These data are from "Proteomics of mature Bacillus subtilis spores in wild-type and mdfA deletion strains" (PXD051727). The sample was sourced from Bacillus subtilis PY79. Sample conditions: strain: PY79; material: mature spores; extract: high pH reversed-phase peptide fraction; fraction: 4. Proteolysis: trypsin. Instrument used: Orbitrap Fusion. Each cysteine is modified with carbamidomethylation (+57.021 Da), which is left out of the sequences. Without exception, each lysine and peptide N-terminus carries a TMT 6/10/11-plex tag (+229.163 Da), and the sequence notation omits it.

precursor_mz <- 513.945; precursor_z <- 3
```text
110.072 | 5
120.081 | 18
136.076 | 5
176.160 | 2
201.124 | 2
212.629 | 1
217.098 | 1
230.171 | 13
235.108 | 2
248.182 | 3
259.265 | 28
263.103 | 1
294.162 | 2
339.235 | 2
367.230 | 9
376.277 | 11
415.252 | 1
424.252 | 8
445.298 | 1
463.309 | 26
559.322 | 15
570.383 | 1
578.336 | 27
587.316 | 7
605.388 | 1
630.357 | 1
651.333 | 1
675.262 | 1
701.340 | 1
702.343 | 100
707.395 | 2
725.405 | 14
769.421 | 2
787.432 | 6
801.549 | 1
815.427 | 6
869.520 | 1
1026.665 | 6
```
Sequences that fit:
- HGYDIFDSK	99%
Mods: only the fixed ones; Chemical formula: C65[13C]8H108N14[15N]2O20; Calculated monoisotopic mass: 1538.8135 Da; Intensity explained: 83%; Cleavages seen: 8 of 8; Taxon: Bacillus subtilis; Measured neutral mass: 1538.813 Da; Order taken from the database: none
Peak identities: immonium H (110.072) | immonium F (120.081) | immonium Y (136.076) | b2(2+) (212.629) | intact tag (230.171) | int FD-CO (235.108) | int FD (263.103) | b3(2+) (294.162) | a1 (339.235) | b1 (367.230) | y1 (376.277) | b2 (424.252) | y2-H2O (445.298) | y2 (463.309) | a3 (559.322) | y3 (578.336) | b3 (587.316) | b4 (702.343) | y4-H2O (707.395) | y4 (725.405) | a5 (787.432) | b5 (815.427)